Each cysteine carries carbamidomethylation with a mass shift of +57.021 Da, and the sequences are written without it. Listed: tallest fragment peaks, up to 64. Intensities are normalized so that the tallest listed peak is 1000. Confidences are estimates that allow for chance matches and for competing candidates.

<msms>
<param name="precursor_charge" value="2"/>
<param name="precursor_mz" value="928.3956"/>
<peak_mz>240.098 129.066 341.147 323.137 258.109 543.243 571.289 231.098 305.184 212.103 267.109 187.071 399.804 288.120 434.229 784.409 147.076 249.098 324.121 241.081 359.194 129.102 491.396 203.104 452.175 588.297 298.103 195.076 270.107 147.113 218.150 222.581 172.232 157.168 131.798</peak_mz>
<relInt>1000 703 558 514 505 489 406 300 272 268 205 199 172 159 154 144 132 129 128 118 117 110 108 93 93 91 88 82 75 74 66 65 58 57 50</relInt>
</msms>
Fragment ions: 129.102 = y1-18, 147.113 = y1, 218.150 = y2, 305.184 = y3, 434.229 = y4
Proposed peptide: QPYFNMDDYTFESAK [75%]
Measured neutral mass: 1854.777 Da

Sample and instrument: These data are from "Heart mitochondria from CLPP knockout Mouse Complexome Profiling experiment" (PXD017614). The sample analysed here came from Mus musculus. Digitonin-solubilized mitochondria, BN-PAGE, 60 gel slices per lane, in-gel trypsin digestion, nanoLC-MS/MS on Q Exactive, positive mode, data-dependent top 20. Experimental condition: material: heart mitochondria; extract: digitonin, BN-PAGE gel slices. The sample was digested using trypsin. Instrument for these spectra: Q Exactive. Multiply charged fragments may be listed at their singly charged m/z, since the data were charge-deconvoluted.